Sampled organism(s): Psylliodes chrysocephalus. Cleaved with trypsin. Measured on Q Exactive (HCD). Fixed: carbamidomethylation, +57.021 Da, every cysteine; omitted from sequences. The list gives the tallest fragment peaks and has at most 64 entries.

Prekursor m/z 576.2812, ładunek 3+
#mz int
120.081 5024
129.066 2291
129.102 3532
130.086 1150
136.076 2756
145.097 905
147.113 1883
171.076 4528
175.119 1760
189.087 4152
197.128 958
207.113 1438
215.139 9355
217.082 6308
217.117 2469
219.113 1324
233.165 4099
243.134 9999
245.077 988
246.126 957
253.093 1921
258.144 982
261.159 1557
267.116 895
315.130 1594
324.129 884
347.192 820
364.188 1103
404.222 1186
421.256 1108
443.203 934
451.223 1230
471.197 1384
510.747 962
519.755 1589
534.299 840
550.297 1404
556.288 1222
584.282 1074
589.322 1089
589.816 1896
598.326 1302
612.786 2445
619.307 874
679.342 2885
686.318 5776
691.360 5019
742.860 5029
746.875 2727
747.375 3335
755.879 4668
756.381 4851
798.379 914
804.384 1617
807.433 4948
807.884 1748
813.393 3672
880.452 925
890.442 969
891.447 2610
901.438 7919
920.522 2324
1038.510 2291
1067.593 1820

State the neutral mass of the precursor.
Result 1725.822 Da; calc: (m/z − 1.00728) × 3.

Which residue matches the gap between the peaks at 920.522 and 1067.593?
The distance between the peaks is 147.071, which fits the residue mass of phenylalanine (F), 147.068.

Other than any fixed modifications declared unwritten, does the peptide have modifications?
No.

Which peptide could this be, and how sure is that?
* TDEGEQFIKEEVFR, 99%

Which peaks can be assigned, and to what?
* 217.082 = b2
* 120.081 = imm F
* 691.360 = y11 2+
* 807.433 = y6
* 756.381 = y12 2+ iso1
* 755.879 = y12 2+
* 189.087 = a2
* 813.393 = y13 2+
* 747.375 = y12-NH3 2+
* 679.342 = y5
* 746.875 = y12-H2O 2+
* 920.522 = y7
* 589.816 = y9-NH3 2+
* 1067.593 = y8
* 175.119 = y1
* 804.384 = y13-H2O 2+
* 315.130 = internal GEQ
* 550.297 = y4
* 598.326 = y9 2+
* 404.222 = y6 2+
* 421.256 = y3
* 589.322 = y9-H2O 2+
* 534.299 = y8 2+

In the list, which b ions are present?
b2.